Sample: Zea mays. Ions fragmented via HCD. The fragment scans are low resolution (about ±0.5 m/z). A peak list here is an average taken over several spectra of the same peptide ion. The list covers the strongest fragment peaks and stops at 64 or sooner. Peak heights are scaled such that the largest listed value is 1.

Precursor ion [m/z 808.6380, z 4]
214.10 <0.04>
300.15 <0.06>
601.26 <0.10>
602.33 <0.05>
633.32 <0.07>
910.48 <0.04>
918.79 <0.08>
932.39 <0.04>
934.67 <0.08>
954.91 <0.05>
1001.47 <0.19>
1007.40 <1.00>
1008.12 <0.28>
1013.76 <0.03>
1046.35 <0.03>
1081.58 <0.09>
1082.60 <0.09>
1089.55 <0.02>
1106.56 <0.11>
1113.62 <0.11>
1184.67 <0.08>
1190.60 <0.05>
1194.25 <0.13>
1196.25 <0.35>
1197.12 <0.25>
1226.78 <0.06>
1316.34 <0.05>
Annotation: 633.32: y(5) | 1113.62: y(9) | 1184.67: y(10) | 918.79: y(16)++ | 1196.25: y(22)++ | 1007.40: y(27)+++ | 300.15: b(3) | 1226.78: b(23)++ | 934.67: y(25)-H2O+++ | 1001.47: y(27)-H2O+++ or y(27)-NH3+++
Sequence: LVSLQYHPESSPGPHDSDTAFGEFIELMK (90%)
Modified residues: none
Molecular formula: C145H215N35O47S
Calculated monoisotopic mass: 3230.5230 Da
Order not fixed by the main ion series: L1-V2, L4-H7, P8-G13, P14-T19, F21-E23, I25-K29